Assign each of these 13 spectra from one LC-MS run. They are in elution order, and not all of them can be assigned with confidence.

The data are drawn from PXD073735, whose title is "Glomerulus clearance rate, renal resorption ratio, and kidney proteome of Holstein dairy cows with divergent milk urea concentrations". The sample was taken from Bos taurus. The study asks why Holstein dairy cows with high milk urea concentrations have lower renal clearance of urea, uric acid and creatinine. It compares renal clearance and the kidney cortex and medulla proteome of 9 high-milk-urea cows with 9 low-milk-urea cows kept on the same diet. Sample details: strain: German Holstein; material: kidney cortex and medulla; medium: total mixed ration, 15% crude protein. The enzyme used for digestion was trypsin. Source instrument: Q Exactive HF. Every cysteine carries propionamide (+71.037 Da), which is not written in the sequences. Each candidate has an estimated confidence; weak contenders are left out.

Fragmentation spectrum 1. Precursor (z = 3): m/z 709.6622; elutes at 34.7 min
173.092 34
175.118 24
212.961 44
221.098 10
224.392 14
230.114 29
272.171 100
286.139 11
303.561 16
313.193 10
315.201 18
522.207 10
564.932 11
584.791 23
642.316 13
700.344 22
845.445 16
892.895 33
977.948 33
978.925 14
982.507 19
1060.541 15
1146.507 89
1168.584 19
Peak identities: 173.092 [b2]; 892.895 [y14^2+]; 977.948 [y16^2+]; 230.114 [b3]; 175.118 [y1]; 584.791 [y9^2+]; 982.507 [y8]; 1168.584 [y9]; 845.445 [y7]; 642.316 [y10^2+]; 286.139 [GID internal]
Best candidate: TAGIDEQEN(deam)WHEGKENIR
Assignment confidence: highly likely
Alternative assignments: none in contention
Elemental formula: C89H135N27O34
Theoretical neutral mass: 2125.9665 Da

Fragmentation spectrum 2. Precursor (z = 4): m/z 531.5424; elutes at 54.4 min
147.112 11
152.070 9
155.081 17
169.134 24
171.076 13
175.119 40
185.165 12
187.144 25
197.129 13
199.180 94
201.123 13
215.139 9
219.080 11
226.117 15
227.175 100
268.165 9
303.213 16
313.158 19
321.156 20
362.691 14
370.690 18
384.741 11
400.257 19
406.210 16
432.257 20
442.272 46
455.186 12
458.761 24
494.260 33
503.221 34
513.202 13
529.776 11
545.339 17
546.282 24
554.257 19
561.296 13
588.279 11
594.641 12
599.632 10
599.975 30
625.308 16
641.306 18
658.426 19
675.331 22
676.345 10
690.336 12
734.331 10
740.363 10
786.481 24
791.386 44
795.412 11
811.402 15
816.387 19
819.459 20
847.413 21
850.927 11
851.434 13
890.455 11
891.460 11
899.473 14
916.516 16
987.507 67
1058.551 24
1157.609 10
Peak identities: 227.175 [b2]; 199.180 [a2]; 987.507 [y8]; 791.386 [y6]; 175.119 [y1]; 494.260 [y8^2+]; 599.975 [y16^3+]; 1058.551 [y9]; 169.134 [PV-CO internal]; 432.257 [y3]; 641.306 [P(ox)GIYGH internal]; 303.213 [y2]; 899.473 [y16^2+]; 561.296 [y4]; 171.076 [P(ox)G internal]; 201.123 [VT internal]; 197.129 [PV internal]; 690.336 [y5]; 529.776 [y9^2+]; 891.460 [y7 iso1]; 890.455 [y7]; 676.345 [y12^2+]; 1157.609 [y10]; 268.165 [VAP internal]
Best candidate: ILVP(ox)GIYGHVAPVTEEEKR
Assignment confidence: more likely than not
Alternative assignments: ILVPGIYGH(ox)VAPVTEEEKR (less likely)
The peaks do not settle the modification site.

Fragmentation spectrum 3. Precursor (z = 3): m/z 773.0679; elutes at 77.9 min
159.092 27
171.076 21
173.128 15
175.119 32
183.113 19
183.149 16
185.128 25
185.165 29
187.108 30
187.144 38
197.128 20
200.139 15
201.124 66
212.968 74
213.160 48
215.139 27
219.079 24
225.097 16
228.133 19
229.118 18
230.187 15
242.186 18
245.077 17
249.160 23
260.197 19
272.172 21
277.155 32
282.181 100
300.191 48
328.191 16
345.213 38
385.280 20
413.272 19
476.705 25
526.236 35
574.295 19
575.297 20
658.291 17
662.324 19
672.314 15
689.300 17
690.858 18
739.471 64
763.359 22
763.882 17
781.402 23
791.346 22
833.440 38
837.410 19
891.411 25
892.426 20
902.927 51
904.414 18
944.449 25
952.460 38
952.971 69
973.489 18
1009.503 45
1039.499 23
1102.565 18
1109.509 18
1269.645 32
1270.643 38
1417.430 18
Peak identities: 282.181 [b3-H2O]; 201.124 [b2]; 739.471 [y7]; 902.927 [y15^2+]; 300.191 [b3]; 1270.643 [y11 iso1]; 952.460 [y16^2+]; 1269.645 [y11]; 385.280 [a4]; 183.113 [b2-H2O]; 413.272 [b4]; 260.197 [y2]; 690.858 [y12-NH3^2+]; 242.186 [y2-H2O]; 173.128 [a2]
Best candidate: LSVLVDEYQMDFHPSPVVLK via the M+1 peak
Assignment confidence: more likely than not
Alternative assignments: LSVLVDEYQ(deam)MDFHPSPVVLK (less likely)
The 1 Da shift has two readings: isotope or deamidation.

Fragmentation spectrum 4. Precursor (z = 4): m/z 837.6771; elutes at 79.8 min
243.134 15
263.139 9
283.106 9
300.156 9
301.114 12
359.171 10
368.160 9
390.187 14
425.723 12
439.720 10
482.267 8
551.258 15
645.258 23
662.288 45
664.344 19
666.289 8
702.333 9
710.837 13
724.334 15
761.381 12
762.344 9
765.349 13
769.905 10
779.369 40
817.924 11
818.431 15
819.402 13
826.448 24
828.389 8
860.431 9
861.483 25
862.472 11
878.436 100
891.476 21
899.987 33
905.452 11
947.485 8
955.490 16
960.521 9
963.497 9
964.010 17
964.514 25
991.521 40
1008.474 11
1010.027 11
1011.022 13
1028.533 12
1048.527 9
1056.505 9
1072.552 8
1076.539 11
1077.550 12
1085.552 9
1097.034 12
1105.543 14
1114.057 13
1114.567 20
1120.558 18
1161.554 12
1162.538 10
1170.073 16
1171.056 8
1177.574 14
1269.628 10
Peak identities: none
Best candidate: no reliable match

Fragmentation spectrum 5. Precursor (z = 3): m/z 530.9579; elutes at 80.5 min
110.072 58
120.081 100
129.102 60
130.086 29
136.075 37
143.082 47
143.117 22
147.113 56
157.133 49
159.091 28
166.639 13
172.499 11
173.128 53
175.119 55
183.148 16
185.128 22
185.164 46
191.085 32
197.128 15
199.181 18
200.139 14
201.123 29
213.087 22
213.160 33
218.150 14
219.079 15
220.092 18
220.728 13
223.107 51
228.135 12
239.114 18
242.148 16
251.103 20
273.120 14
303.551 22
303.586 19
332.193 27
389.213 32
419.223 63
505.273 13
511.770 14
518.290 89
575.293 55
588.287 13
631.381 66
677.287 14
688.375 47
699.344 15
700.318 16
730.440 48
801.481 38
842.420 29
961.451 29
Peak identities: 518.290 [y5]; 631.381 [y6]; 419.223 [y4]; 129.102 [y1-H2O]; 147.113 [y1]; 730.440 [y7]; 801.481 [y8]; 191.085 [a2]; 842.420 [b8-H2O]; 130.086 [y1-NH3]; 332.193 [y3]; 219.079 [b2]; 273.120 [SGQ internal]
Best candidate: SMSIQELAVLVSGQK via the M+1 peak
Assignment confidence: almost certain
Alternative assignments: none in contention
Elemental formula: C68H120N18O23S
Theoretical neutral mass: 1588.8494 Da

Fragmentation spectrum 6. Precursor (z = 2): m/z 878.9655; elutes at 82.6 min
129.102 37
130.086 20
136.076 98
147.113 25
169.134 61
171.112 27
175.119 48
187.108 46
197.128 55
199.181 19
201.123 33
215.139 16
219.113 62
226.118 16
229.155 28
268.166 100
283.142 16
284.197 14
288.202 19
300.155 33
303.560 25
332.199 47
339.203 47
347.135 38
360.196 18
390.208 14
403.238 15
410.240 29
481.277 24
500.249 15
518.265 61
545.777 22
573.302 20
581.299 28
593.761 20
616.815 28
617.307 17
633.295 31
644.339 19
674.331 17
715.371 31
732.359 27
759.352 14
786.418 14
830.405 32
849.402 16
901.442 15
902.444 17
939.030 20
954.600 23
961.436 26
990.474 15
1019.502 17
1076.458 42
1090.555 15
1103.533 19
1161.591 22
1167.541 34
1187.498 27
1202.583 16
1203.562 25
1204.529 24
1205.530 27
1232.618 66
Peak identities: 268.166 [APV internal]; 1232.618 [b13]; 219.113 [b2]; 518.265 [b5]; 332.199 [b3]; 339.203 [AAPV internal]; 187.108 [y2]; 300.155 [LAD internal]; 410.240 [PVAAA internal]; 1161.591 [b12]; 573.302 [PSAFVA internal]; 902.444 [b9-H2O]; 1019.502 [b10]; 403.238 [b4]; 500.249 [b5-H2O]; 1090.555 [b11]
Best candidate: AFLADPSAFVAAAPVAAAP
Assignment confidence: almost certain
Alternative assignments: none in contention
Elemental formula: C83H125N19O23
Theoretical neutral mass: 1755.9196 Da

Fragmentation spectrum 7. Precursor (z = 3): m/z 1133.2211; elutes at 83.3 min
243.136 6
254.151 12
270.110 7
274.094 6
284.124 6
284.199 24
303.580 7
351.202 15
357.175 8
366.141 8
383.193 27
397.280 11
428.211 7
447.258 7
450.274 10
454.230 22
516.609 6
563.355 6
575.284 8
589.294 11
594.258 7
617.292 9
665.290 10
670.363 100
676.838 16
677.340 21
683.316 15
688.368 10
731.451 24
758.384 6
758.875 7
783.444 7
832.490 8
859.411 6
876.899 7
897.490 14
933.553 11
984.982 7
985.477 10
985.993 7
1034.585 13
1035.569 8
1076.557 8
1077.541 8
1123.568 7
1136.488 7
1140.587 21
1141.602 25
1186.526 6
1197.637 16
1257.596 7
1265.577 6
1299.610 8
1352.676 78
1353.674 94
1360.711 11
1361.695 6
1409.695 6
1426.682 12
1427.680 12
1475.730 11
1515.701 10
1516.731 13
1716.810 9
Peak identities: 670.363 [y7]; 1353.674 [y13 iso1]; 1352.676 [y13]; 383.193 [PGVE internal]; 284.199 [b3]; 454.230 [PGVEA internal]; 1140.587 [y11]; 677.340 [y13^2+ iso1]; 676.838 [y13^2+]; 683.316 [PDGWNL internal]; 897.490 [y9]; 1427.680 [b13 iso1]; 1426.682 [b13]; 254.151 [PGV internal]; 397.280 [b4]; 665.290 [PADYFA internal]; 985.477 [y19^2+ iso1]; 617.292 [PGVEAY internal]; 357.175 [GVEA internal]; 594.258 [PADYF internal]; 783.444 [y8]; 1123.568 [y11-NH3]; 270.110 [PDG internal]; 984.982 [y19^2+]; 758.384 [y14^2+]; 284.124 [DPA internal]
Best candidate: GIILYSDPADYFAPGVEAYPDGWNLPGGGVQR via the M+3 peak
Assignment confidence: highly likely
Alternative assignments: none in contention
Elemental formula: C157H224N38O47
Theoretical neutral mass: 3393.6306 Da

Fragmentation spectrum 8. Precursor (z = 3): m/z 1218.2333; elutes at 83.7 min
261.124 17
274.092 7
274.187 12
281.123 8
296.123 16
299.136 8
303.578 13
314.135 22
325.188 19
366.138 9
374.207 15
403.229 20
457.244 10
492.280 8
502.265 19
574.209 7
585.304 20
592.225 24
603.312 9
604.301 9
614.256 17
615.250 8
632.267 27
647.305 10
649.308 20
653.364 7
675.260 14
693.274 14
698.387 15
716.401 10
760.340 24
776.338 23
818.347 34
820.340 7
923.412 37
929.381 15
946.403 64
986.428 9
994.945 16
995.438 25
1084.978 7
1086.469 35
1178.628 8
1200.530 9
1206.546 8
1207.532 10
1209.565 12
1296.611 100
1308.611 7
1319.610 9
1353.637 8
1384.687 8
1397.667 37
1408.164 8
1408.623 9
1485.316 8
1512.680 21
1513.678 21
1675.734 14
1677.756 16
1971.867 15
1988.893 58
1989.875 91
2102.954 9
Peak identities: 1296.611 [y10]; 946.403 [b8]; 1988.893 [y16]; 923.412 [y7]; 1397.667 [y11]; 1086.469 [y8]; 818.347 [b7]; 632.267 [b6]; 995.438 [y16^2+ iso1]; 592.225 [PSEYD internal]; 760.340 [PNSFWQ internal]; 776.338 [y6]; 314.135 [PSE internal]; 1513.678 [y12 iso1]; 1512.680 [y12]; 403.229 [y3]; 502.265 [QPYI internal]; 261.124 [PY internal]; 614.256 [b6-H2O]; 296.123 [PSE-H2O internal]; 994.945 [y16^2+]; 374.207 [PYI internal]; 1971.867 [y16-NH3]; 929.381 [b8-NH3]; 1675.734 [y13]; 693.274 [PSEYDT internal]; 274.187 [y2]; 716.401 [PYIQTL internal]; 647.305 [y5]; 603.312 [PYIQT internal]; 986.428 [y16-NH3^2+]; 1319.610 [b11]; 299.136 [PNS internal]; 281.123 [PNS-H2O internal]; 1408.164 [y23-NH3^2+]; 615.250 [b6-NH3]
Best candidate: ADPNSFWQPYIQTLPSEYDTPLYFEEDEVR via the M+3 peak
Assignment confidence: almost certain
Alternative assignments: none in contention
Elemental formula: C168H233N37O55
Theoretical neutral mass: 3648.6573 Da

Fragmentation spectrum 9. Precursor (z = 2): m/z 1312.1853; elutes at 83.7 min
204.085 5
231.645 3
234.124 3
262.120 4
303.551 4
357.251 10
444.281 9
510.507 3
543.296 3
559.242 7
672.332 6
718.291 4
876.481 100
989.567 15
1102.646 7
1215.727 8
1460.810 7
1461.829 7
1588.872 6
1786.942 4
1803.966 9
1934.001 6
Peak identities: 876.481 [y8]; 989.567 [y9]; 357.251 [y3]; 444.281 [y4]; 1803.966 [y16]; 1215.727 [y11]; 1102.646 [y10]; 1460.810 [y13]; 1588.872 [y14]; 672.332 [b6-H2O]; 262.120 [NF internal]; 1786.942 [y16-NH3]; 234.124 [NF-CO internal]
Best candidate: ESVNFLESQQNMLLIPTSFSPLK via the M+1 peak
Assignment confidence: highly likely
Alternative assignments: none in contention
Elemental formula: C118H188N28O37S
Theoretical neutral mass: 2621.3411 Da

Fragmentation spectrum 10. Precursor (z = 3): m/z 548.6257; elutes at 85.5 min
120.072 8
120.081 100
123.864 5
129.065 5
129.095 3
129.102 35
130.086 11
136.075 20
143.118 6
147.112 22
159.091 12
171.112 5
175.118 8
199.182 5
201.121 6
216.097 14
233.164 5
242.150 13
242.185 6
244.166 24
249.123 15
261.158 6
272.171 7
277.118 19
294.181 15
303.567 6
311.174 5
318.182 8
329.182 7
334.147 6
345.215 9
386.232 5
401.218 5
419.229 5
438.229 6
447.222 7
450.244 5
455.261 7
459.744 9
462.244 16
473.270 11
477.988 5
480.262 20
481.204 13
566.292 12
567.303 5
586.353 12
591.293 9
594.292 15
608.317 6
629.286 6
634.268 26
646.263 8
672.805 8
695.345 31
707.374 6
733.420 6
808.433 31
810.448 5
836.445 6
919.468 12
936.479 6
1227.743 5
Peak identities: 120.081 [immonium F]; 129.102 [y1-H2O]; 695.345 [y5]; 808.433 [y6]; 147.112 [y1]; 480.262 [y3]; 277.118 [b2]; 249.123 [a2]; 294.181 [y2]; 594.292 [b5]; 216.097 [SQ internal]; 242.150 [LQ internal]; 481.204 [b4]; 566.292 [a5]; 919.468 [y7-NH3]; 159.091 [immonium W]; 130.086 [y1-NH3]; 591.293 [y4-NH3]; 459.744 [y7-H2O^2+]; 318.182 [FGI internal]; 447.222 [EFGI internal]; 329.182 [QLS internal]; 143.118 [GI-CO internal]; 707.374 [b6]; 608.317 [y4]; 201.121 [LS internal]; 171.112 [GI internal]
Best candidate: FEFGILQLSQWFK via the M+1 peak
Assignment confidence: almost certain
Alternative assignments: none in contention
Elemental formula: C82H115N17O19
Theoretical neutral mass: 1641.8555 Da

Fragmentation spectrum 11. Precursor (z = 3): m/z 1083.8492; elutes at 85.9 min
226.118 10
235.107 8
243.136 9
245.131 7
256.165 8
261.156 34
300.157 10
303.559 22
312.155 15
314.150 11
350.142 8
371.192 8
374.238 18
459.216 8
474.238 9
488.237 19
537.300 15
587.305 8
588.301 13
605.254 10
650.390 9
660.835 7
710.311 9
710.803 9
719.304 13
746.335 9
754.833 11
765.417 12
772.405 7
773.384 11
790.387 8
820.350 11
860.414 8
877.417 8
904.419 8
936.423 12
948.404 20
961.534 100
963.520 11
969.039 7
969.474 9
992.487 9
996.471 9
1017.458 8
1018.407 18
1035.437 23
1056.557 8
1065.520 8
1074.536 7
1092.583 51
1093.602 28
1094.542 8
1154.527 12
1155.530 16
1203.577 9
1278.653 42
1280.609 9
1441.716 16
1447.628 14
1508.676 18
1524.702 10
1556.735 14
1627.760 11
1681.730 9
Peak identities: 961.534 [y9]; 1092.583 [y10]; 1278.653 [y11]; 261.156 [y3]; 1035.437 [b9]; 948.404 [b8]; 1508.676 [b14]; 374.238 [y4]; 1018.407 [b9-NH3]; 1441.716 [y12]; 537.300 [y5]; 312.155 [PVD internal]; 1556.735 [y13]; 719.304 [b6]; 588.301 [PVDLY internal]; 765.417 [y7]; 820.350 [b7]; 1627.760 [y14]; 300.157 [LAD internal]; 605.254 [b5]; 226.118 [PQ internal]; 474.238 [PFSAA internal]; 650.390 [y6]; 256.165 [AAL internal]; 235.107 [FS internal]; 371.192 [ALAD internal]
Best candidate: YTDPQNTQSPFSAALADYWMPVDLYIGGK via the M+1 peak
Assignment confidence: almost certain
Alternative assignments: none in contention
Elemental formula: C149H214N34O46S
Theoretical neutral mass: 3247.5172 Da

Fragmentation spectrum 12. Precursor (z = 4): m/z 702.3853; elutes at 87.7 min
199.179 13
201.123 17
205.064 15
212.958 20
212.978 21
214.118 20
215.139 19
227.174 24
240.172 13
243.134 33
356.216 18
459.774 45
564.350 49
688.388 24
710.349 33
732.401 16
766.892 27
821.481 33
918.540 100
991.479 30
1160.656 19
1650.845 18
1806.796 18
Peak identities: 918.540 [y8]; 564.350 [y4]; 459.774 [y8^2+]; 243.134 [LE internal]; 710.349 [b12^2+]; 821.481 [y7]; 991.479 [b9]; 766.892 [b13^2+]; 227.174 [LL internal]; 215.139 [LE-CO internal]; 1160.656 [y10]; 356.216 [LEL internal]; 201.123 [SL internal]; 199.179 [LL-CO internal]
Best candidate: LVHTQEPGEWLELLLEPGSLYILR via the M+1 peak
Assignment confidence: highly likely
Alternative assignments: none in contention
Elemental formula: C131H205N31O37
Theoretical neutral mass: 2804.5113 Da

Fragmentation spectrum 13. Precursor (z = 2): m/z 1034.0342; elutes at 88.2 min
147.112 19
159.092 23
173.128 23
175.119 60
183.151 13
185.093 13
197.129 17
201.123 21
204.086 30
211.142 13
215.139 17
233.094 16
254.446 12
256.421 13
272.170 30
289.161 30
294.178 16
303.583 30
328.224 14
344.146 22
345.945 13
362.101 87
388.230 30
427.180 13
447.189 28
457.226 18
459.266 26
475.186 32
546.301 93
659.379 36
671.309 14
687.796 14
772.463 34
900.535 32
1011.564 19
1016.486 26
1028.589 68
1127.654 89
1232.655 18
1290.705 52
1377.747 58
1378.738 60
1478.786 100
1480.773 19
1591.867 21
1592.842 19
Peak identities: 1478.786 [y13]; 546.301 [y5]; 1127.654 [y10]; 362.101 [b3]; 1028.589 [y9]; 175.119 [y1]; 1377.747 [y12]; 1290.705 [y11]; 659.379 [y6]; 772.463 [y7]; 900.535 [y8]; 475.186 [b4]; 289.161 [y2]; 388.230 [y3]; 447.189 [a4]; 459.266 [y4]; 173.128 [IS-CO internal]; 344.146 [DDL internal]; 201.123 [IS internal]; 1591.867 [y14]; 1011.564 [y9-NH3]; 457.226 [DDLL internal]; 197.129 [LT-H2O internal]; 215.139 [LT internal]; 671.309 [b6-H2O]; 328.224 [LLT internal]
Best candidate: MDDLLTSYVQQLISAVNR via the M+1 peak
Assignment confidence: almost certain
Alternative assignments: none in contention
Elemental formula: C89H148N24O30S
Theoretical neutral mass: 2065.0514 Da